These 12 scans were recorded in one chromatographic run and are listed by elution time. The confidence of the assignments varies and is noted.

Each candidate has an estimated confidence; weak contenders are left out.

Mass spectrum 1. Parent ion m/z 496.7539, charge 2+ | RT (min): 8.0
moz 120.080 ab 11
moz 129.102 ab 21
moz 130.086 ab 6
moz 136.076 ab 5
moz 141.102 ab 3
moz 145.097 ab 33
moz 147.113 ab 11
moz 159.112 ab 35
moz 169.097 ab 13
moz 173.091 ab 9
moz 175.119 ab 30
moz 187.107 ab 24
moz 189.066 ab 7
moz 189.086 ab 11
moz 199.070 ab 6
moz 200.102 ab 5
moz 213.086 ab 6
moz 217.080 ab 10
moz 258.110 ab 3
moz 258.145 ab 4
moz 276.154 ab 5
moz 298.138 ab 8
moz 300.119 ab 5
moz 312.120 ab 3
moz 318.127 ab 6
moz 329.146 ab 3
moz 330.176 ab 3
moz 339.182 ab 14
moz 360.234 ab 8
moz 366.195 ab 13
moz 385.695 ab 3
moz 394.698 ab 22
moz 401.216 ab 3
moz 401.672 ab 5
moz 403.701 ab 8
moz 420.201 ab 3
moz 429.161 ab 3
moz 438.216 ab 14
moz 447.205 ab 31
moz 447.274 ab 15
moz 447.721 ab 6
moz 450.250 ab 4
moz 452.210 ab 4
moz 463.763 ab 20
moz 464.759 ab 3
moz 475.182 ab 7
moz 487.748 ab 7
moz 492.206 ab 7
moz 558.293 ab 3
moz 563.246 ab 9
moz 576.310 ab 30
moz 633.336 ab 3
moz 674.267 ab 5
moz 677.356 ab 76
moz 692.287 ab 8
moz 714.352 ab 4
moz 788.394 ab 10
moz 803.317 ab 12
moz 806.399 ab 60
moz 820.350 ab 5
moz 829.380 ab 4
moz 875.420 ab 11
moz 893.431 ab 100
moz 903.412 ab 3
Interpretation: VSETESGKR (prob. 0.99)
Mods: none
Monoisotopic mass: 991.4934 Da
Explained intensity: 62%
Observed mass: 991.493 Da
Peptide ends: one end was not made by the enzyme
Fragment annotation:
  159.112 a(2)
  169.097 b(2)-H2O
  175.119 y(1)
  187.107 b(2)
  189.086 int(SE-CO)
  199.070 int(SE-H2O)
  217.080 int(SE)
  298.138 b(3)-H2O
  300.119 int(SET-H2O)
  318.127 int(SET)
  330.176 y(6)-H2O 2+
  339.182 y(6) 2+
  360.234 y(3)
  394.698 y(7)-H2O 2+
  403.701 y(7) 2+
  438.216 y(8)-H2O 2+
  487.748 precursor-H2O 2+
  558.293 y(5)-H2O
  576.310 y(5)
  677.356 y(6)
  788.394 y(7)-H2O
  806.399 y(7)
  875.420 y(8)-H2O
  893.431 y(8)

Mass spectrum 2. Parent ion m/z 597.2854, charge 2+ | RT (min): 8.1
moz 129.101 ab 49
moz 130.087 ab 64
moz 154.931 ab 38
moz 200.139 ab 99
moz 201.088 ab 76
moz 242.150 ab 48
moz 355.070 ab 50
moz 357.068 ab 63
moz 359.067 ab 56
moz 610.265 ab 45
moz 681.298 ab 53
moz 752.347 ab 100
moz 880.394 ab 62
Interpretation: AELQAASSSDSK (prob. 0.90)
Mods: none
Monoisotopic mass: 1192.5572 Da
Explained intensity: 62%
Observed mass: 1192.556 Da
Peptide ends: one end was not made by the enzyme
Fragment annotation:
  129.101 y(1)-H2O
  130.087 y(1)-NH3
  201.088 b(2)
  242.150 int(LQ)
  610.265 y(6)
  681.298 y(7)
  752.347 y(8)
  880.394 y(9)

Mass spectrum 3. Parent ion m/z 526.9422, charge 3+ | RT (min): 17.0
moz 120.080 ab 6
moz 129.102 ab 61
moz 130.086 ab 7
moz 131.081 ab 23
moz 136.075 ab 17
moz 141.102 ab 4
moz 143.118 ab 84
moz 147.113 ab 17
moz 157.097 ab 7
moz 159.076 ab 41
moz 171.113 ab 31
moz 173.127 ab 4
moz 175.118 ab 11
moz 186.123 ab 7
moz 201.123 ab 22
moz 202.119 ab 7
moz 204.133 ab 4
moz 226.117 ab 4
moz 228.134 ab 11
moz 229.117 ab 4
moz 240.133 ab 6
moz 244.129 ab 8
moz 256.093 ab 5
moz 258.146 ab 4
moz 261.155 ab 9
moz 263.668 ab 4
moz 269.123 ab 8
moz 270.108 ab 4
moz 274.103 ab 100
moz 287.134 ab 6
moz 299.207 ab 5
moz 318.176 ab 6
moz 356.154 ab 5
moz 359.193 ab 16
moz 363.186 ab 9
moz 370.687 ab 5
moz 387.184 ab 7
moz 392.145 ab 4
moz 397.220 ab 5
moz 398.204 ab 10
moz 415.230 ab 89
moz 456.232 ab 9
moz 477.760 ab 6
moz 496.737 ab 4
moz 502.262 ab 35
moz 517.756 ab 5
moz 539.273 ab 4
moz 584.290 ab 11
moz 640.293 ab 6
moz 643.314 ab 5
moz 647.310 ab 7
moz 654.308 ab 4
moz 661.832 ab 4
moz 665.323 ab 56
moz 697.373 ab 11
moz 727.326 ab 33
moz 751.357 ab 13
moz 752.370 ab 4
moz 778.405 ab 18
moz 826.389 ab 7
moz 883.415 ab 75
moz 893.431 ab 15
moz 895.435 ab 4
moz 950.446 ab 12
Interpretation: KQLDASGKPDSFTGK (prob. 0.90)
Mods: none
Monoisotopic mass: 1577.8049 Da
Explained intensity: 12%
Observed mass: 1577.805 Da
Peptide ends: one end was not made by the enzyme
Fragment annotation:
  120.080 b(2)-H2O 2+
  129.102 y(1)-H2O
  130.086 y(1)-NH3
  147.113 y(1)
  186.123 y(2)-H2O
  204.133 y(2)
  240.133 b(2)-NH3
  654.308 y(6)
  661.832 y(13) 2+
  751.357 y(7)

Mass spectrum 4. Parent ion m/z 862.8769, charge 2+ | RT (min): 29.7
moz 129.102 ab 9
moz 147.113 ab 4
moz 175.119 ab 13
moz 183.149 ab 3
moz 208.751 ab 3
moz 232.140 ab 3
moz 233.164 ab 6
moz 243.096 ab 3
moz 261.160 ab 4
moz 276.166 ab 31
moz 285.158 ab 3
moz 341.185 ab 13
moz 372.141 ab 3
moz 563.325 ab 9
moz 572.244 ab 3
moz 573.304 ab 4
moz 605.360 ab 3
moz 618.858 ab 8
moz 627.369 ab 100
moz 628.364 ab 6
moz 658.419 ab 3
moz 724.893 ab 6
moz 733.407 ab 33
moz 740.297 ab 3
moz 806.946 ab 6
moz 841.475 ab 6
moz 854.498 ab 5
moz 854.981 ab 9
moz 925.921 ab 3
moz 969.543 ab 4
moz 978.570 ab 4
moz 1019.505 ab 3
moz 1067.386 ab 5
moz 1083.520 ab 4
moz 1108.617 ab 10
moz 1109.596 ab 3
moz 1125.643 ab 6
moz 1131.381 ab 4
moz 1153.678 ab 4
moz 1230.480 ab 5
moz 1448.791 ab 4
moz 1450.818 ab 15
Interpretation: VANPIVEM(+15.99)DGDEM(+31.99)TR (prob. 0.35); alternatively something unlisted (prob. 0.65)
Observed mass: 1723.739 Da
Fragment annotation:
  175.119 y(1)
  276.166 y(2)
  285.158 b(3)
  740.297 y(6)
  1131.381 y(9)
  1230.480 y(10)

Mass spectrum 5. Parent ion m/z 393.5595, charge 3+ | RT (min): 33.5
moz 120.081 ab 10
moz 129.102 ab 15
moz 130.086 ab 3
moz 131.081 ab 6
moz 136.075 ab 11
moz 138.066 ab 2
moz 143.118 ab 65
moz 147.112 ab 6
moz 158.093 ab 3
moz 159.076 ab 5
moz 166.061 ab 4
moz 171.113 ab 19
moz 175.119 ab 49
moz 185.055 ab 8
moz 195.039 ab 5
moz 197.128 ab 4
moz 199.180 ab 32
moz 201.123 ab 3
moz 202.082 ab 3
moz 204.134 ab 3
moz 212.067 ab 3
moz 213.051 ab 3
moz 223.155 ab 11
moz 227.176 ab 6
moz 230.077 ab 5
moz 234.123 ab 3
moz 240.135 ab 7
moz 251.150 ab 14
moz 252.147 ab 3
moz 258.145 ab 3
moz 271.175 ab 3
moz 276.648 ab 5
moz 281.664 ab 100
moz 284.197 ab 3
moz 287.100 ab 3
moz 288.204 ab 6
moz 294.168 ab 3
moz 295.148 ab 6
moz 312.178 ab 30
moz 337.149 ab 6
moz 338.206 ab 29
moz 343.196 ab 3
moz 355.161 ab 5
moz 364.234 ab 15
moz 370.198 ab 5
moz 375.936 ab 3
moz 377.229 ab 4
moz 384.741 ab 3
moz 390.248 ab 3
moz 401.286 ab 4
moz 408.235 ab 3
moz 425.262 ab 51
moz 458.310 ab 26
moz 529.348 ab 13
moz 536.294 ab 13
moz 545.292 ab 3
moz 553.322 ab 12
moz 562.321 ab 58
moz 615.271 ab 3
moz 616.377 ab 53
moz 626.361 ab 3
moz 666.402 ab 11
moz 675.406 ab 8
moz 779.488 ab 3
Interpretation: DNGLLLQIHR (prob. 0.75); alternatively something unlisted (prob. 0.25)
Observed mass: 1177.657 Da
Fragment annotation:
  158.093 y(1)-NH3
  175.119 y(1)
  202.082 a(2)
  212.067 b(2)-H2O
  213.051 b(2)-NH3
  230.077 b(2)
  284.197 int(GLL)
  287.100 b(3)
  294.168 y(2)-H2O
  295.148 y(2)-NH3
  312.178 y(2)
  390.248 y(6) 2+
  408.235 y(3)-NH3
  425.262 y(3)
  536.294 y(4)-NH3
  553.322 y(4)
  666.402 y(5)
  779.488 y(6)

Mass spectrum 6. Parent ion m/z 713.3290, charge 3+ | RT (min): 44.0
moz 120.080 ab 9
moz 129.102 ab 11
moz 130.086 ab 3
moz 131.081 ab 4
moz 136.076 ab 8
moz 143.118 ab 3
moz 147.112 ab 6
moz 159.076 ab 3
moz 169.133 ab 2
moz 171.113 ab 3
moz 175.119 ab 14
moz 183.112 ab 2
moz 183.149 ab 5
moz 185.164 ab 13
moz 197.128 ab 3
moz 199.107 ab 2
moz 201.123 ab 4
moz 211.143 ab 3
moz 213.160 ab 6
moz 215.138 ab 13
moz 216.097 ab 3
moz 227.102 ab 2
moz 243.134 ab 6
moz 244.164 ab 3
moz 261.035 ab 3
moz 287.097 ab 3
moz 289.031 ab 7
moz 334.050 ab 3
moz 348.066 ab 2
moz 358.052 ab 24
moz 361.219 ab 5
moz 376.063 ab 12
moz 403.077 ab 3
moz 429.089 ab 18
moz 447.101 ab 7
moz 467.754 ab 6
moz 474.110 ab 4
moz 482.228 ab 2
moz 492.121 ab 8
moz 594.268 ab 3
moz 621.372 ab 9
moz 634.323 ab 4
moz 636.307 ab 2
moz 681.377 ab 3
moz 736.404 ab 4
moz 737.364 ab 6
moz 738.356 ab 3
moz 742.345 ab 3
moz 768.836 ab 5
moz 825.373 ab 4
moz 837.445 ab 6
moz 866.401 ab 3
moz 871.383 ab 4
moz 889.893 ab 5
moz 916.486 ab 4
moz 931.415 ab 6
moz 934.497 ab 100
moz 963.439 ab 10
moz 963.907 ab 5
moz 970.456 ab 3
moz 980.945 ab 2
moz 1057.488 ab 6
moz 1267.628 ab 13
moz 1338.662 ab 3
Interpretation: IVM(+15.99)ELYADTTPETAENFR + a sodium ion in place of a proton (+21.982 Da) (site open) (prob. 0.90)
Observed mass: 2136.965 Da
Fragment annotation:
  120.080 immonium F
  136.076 immonium Y
  175.119 y(1)
  185.164 a(2)
  213.160 b(2)
  482.228 y(8) 2+
  636.307 y(5)
  737.364 y(6)
  768.836 y(13) 2+
  825.373 y(14) 2+
  866.401 y(7)
  889.893 y(15) 2+
  963.439 y(8)

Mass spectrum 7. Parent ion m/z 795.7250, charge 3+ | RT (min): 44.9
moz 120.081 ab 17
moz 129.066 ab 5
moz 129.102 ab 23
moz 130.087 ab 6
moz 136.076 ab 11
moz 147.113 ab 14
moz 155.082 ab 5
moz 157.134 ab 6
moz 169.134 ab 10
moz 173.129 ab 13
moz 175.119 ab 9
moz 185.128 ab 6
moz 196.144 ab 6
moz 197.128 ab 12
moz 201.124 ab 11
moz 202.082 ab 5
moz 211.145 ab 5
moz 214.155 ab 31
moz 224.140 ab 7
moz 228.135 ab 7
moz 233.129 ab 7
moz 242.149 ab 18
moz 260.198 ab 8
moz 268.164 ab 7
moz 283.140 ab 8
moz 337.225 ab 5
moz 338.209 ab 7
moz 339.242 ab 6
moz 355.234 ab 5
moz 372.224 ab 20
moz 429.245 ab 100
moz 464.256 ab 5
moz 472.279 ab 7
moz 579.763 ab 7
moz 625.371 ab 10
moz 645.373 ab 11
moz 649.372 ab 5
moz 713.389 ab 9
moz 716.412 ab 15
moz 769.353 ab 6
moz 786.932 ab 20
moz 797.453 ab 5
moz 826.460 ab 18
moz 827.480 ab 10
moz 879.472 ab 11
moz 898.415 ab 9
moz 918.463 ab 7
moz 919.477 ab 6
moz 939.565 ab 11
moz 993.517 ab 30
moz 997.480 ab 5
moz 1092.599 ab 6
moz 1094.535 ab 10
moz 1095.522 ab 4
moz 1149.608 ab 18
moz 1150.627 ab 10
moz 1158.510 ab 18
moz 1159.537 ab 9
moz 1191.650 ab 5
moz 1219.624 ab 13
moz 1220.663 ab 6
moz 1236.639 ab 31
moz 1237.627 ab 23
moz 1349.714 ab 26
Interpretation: KLTESPGLINSSPYEDGW(+3.99)M(+15.99)IK (prob. 0.40); alternatively something unlisted (prob. 0.60)
Observed mass: 2384.153 Da
Fragment annotation:
  129.102 y(1)-H2O
  130.087 y(1)-NH3
  136.076 immonium Y
  147.113 y(1)
  260.198 y(2)
  472.279 b(4)
  579.763 y(9) 2+
  713.389 b(7)
  769.353 y(6)
  826.460 b(8)
  939.565 b(9)
  1158.510 y(9)

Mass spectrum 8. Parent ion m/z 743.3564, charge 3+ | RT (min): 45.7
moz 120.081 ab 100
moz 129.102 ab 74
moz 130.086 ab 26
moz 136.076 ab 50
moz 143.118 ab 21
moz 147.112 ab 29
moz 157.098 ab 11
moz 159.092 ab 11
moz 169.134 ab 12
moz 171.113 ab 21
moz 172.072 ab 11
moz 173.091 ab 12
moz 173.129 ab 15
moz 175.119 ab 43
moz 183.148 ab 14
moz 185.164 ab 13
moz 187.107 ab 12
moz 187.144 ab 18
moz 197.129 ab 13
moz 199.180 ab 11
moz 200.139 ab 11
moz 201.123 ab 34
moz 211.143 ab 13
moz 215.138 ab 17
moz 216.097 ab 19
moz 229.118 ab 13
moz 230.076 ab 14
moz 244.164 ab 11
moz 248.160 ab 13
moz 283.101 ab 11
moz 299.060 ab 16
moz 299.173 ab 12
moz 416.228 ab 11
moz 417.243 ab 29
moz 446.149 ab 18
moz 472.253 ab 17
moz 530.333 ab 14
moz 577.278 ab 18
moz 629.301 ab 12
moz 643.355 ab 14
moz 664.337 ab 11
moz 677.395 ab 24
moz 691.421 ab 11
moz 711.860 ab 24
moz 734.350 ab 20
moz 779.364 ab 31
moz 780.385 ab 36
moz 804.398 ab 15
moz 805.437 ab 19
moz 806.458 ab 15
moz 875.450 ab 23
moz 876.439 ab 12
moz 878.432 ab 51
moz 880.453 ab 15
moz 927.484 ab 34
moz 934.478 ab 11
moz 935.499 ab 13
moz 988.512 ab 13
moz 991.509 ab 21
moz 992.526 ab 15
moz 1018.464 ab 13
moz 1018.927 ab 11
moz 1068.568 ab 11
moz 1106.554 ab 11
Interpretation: ISFQAQQDM(+15.99)SSIANLAEETK picked at isotope +1 (prob. 0.80); alternatively something unlisted (prob. 0.20)
Observed mass: 2227.047 Da (M+1 peak)
Fragment annotation:
  120.081 immonium F
  129.102 y(1)-H2O
  130.086 y(1)-NH3
  147.112 y(1)
  173.129 a(2)
  201.123 b(2)
  248.160 y(2)
  299.173 int(IAN)
  577.278 y(5)
  804.398 y(7)
  875.450 y(8)
  988.512 y(9)

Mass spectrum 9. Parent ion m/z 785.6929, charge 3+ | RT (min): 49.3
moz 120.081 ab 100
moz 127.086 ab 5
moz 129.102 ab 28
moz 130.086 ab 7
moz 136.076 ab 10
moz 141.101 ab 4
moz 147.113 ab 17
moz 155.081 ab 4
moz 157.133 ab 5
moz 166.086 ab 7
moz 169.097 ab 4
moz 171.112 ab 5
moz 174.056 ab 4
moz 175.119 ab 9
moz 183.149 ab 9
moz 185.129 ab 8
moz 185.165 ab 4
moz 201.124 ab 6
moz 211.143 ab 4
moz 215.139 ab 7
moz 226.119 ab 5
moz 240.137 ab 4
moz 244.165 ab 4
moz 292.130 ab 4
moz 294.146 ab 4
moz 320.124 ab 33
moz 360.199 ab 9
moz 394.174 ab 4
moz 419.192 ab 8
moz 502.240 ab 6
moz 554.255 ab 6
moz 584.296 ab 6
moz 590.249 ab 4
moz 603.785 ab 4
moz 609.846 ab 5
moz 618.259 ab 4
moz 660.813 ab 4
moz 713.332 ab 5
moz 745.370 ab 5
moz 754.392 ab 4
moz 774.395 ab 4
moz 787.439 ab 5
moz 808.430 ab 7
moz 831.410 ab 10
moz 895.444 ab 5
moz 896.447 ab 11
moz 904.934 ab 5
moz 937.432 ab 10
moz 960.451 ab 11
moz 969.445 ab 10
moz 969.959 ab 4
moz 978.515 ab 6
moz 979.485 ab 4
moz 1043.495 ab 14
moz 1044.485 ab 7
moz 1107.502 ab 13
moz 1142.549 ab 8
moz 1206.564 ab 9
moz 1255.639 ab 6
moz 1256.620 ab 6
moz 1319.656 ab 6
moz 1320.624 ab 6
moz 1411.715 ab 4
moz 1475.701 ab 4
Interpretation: DGFVM(+15.99)GEGAGVLVM(+31.99)ESLEHAMK (prob. 0.30); alternatively DGFVM(+15.99)GEGAGVLVMESLEHAM(+31.99)K (prob. 0.10); alternatively something unlisted (prob. 0.60)
The site of the modification is ambiguous.
Observed mass: 2354.057 Da
Fragment annotation for the first candidate:
  120.081 immonium F
  129.102 y(1)-H2O
  130.086 y(1)-NH3
  147.113 y(1)
  292.130 a(3)
  320.124 b(3)
  419.192 b(4)
  554.255 y(9) 2+
  603.785 y(10) 2+
  895.444 y(17) 2+
  960.451 y(18)-NH3 2+
  1107.502 y(9)
  1206.564 y(10)
  1319.656 y(11)
  1475.701 y(13)

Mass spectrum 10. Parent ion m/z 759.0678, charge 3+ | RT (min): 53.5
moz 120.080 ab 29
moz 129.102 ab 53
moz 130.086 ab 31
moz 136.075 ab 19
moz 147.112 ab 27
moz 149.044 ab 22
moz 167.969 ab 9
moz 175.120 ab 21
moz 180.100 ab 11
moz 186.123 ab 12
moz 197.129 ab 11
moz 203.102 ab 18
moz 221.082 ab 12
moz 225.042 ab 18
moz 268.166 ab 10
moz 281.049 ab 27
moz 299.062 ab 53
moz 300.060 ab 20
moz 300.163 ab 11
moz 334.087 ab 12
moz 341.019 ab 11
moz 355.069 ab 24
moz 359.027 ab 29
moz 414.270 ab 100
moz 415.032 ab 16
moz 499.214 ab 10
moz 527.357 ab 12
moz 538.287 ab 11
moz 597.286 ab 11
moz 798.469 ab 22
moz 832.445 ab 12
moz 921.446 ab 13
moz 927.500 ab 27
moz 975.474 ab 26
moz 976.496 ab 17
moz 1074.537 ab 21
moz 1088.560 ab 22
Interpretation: TTDGKPFVELLM(+15.99)EN(+0.98)GVIPGIK (prob. 0.85); alternatively something unlisted (prob. 0.15)
Mods: oxidation on M12 and deamidation on N14
Monoisotopic mass: 2274.1817 Da
Explained intensity: 47%
Observed mass: 2274.182 Da
Fragment annotation:
  120.080 immonium F
  129.102 y(1)-H2O
  130.086 y(1)-NH3
  147.112 y(1)
  186.123 int(GK)
  203.102 b(2)
  268.166 int(IPG)
  414.270 y(4)
  527.357 y(5)
  798.469 y(8)
  975.474 b(9)
  1074.537 y(10)
  1088.560 b(10)

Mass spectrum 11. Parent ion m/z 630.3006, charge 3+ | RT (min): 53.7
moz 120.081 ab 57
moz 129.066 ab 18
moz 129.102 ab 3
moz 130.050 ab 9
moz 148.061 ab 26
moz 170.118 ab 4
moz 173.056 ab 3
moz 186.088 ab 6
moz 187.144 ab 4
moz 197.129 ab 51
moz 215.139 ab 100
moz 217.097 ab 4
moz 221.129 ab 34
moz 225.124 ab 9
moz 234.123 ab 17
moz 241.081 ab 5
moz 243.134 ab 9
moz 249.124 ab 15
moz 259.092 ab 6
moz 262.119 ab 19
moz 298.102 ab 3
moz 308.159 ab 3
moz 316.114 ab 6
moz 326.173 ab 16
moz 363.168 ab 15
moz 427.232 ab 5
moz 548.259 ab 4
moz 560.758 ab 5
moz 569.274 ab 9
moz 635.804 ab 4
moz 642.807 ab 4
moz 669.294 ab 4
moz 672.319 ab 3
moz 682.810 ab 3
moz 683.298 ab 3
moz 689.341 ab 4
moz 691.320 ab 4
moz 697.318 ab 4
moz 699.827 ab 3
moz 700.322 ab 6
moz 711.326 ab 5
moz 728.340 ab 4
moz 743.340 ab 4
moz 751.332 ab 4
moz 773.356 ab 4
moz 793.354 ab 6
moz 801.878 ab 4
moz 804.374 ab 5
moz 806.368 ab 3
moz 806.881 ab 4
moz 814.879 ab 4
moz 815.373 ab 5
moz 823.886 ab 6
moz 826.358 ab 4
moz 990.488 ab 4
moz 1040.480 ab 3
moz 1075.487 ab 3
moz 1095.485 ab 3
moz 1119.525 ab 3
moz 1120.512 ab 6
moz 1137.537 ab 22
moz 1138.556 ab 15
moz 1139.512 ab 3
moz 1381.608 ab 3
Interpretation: EITFNFPTIDKLDGQE with a sodium ion in place of a proton (+21.982 Da); the site is not settled (prob. 0.90)
Observed mass: 1887.880 Da
Fragment annotation:
  120.081 immonium F
  130.050 y(1)-H2O
  148.061 y(1)
  186.088 int(GQ)
  215.139 a(2)
  221.129 int(TF-CO)
  225.124 b(2)-H2O
  234.123 int(FN-CO)
  243.134 b(2)
  249.124 int(TF)
  259.092 y(2)-NH3
  262.119 int(FN)
  316.114 y(3)-NH3
  326.173 b(3)-H2O
  363.168 int(TFN)
  560.758 y(10)-NH3 2+
  569.274 y(10) 2+
  642.807 y(11) 2+
  691.320 y(12)-NH3 2+
  699.827 y(12) 2+
  711.326 y(6)
  773.356 y(13) 2+
  814.879 y(14)-H2O 2+
  815.373 y(14)-NH3 2+
  823.886 y(14) 2+
  826.358 y(7)
  1040.480 y(9)
  1119.525 y(10)-H2O
  1120.512 y(10)-NH3
  1137.537 y(10)
  1381.608 y(12)-NH3

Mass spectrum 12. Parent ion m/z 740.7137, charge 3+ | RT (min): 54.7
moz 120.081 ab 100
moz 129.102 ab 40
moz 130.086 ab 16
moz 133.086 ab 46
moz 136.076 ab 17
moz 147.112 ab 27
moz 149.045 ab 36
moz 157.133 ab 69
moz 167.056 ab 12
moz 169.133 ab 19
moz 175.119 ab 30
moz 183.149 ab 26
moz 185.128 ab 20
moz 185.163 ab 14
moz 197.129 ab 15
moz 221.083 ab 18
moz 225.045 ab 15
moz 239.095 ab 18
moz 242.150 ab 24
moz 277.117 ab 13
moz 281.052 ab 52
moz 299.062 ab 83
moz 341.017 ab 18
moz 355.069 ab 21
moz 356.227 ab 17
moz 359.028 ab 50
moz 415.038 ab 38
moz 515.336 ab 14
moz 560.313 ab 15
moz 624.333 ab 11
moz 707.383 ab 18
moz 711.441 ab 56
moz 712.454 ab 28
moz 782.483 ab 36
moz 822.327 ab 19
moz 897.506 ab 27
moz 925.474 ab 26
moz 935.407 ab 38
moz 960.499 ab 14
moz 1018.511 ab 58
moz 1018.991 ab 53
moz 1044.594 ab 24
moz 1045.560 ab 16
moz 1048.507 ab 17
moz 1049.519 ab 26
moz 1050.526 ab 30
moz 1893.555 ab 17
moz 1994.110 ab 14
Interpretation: ALGEAQDDILQFDAPVLINR, carrying a sodium ion in place of a proton (+21.982 Da) at an undetermined site (prob. 0.90)
Observed mass: 2219.119 Da
Fragment annotation:
  120.081 immonium F
  157.133 a(2)
  169.133 int(PV-CO)
  175.119 y(1)
  185.128 b(2)
  197.129 int(PV)
  242.150 b(3)
  356.227 y(6) 2+
  515.336 y(4)
  711.441 y(6)
  782.483 y(7)
  822.327 b(8)
  897.506 y(8)
  925.474 y(16) 2+
  935.407 b(9)
  1018.511 y(18) 2+
  1044.594 y(9)
  1048.507 b(10)

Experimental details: The sample comes from Arabidopsis thaliana. The enzyme used for digestion was trypsin. Spectra were recorded on Orbitrap Exploris 480 using HCD fragmentation.